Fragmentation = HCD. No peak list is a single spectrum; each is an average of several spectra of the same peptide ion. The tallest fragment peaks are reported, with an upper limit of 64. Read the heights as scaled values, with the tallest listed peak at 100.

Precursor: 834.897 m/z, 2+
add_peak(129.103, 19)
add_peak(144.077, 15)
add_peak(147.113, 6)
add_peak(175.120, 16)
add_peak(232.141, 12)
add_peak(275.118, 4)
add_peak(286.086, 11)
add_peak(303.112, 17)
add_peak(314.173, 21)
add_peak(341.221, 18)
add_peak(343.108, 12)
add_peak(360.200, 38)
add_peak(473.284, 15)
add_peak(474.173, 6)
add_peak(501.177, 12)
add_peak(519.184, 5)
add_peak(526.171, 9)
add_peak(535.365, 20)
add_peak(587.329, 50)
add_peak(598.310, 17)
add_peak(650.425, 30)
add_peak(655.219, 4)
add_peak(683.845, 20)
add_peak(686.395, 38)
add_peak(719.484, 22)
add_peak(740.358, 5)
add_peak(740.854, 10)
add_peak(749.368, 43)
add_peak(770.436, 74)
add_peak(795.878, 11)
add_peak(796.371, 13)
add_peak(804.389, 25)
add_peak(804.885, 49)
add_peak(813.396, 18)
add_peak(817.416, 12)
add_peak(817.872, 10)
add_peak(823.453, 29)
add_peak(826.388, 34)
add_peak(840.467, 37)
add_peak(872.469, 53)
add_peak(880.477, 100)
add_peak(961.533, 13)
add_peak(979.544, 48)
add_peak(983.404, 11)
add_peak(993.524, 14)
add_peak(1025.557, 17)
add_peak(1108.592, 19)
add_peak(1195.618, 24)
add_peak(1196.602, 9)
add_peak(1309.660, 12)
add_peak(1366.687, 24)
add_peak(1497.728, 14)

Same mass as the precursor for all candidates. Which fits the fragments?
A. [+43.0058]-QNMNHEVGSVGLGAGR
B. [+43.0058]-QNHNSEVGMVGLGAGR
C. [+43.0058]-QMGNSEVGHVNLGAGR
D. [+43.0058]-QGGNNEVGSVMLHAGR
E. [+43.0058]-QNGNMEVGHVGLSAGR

Final answer: C, [+43.0058]-QMGNSEVGHVNLGAGR.

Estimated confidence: 0.99
Assigned peaks:
| m/z | ion |
|---|---|
| 175.12 | y1 |
| 232.14 | y2 |
| 360.20 | y4 |
| 473.28 | y5 |
| 587.33 | y6 |
| 686.40 | y7 |
| 823.45 | y8 |
| 880.48 | y9 |
| 979.54 | y10 |
| 1108.59 | y11 |
| 1195.62 | y12 |
| 598.31 | y12++ |
| 1309.66 | y13 |
| 1366.69 | y14 |
| 683.85 | y14++ |
| 1497.73 | y15 |
| 749.37 | y15++ |
| 303.11 | b2 |
| 474.17 | b4 |
| 983.40 | b9 |
| 740.36 | y15-H2O++ |
| 740.85 | y15-NH3++ |
| 286.09 | b2-NH3 |
| 343.11 | b3-NH3 |
| 144.08 | a1 |
| 275.12 | a2 |
| 826.39 | precursor-NH3++ |
| 1196.60 | y12 iso1 |